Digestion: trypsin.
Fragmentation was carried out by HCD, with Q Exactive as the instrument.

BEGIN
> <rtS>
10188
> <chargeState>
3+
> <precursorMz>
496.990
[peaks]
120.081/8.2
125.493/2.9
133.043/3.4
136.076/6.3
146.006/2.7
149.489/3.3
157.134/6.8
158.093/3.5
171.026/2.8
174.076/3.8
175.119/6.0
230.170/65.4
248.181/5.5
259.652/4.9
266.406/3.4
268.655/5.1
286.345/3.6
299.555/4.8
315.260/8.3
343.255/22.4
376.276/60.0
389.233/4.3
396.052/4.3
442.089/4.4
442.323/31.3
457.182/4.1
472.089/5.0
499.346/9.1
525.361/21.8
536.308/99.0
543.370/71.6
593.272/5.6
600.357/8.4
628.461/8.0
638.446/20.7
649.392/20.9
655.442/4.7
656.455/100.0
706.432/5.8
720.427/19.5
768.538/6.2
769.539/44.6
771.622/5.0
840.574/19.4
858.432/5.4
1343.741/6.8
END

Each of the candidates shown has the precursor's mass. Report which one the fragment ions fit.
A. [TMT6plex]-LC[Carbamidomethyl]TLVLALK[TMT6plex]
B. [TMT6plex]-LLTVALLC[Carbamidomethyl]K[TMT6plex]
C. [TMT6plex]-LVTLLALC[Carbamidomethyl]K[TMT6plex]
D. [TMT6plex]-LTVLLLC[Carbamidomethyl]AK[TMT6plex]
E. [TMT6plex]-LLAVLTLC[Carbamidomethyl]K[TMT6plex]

Answer C: [TMT6plex]-LVTLLALC[Carbamidomethyl]K[TMT6plex].

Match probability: 0.99
Assigned peaks: [(376.276, "y1"), (536.308, "y2"), (268.655, "y2^2"), (649.392, "y3"), (720.427, "y4"), (343.255, "b1"), (442.323, "b2"), (543.370, "b3"), (656.455, "b4"), (769.539, "b5"), (840.574, "b6"), (525.361, "b3-H2O"), (638.446, "b4-H2O"), (315.260, "a1"), (628.461, "a4"), (133.043, "imm C(cam)"), (230.170, "cleaved tag")]